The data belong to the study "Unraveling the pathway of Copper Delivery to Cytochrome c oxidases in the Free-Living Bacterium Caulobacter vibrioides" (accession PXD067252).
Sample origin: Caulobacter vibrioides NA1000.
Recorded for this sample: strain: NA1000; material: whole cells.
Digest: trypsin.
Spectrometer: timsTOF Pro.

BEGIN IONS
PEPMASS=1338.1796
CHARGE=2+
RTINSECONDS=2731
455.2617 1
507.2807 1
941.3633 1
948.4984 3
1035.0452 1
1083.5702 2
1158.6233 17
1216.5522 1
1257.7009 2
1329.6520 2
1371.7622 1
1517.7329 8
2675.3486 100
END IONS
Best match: NFQGYTDDPAPVLVPIGPSSIGQFR
Chance of being right: 60%
Peaks accounted for:
948.4984,y9+
1158.6233,y11+
1257.7009,y12+
941.3633,b8+
1517.7329,b14+
1329.6520,p-NH3++
2675.3486,p+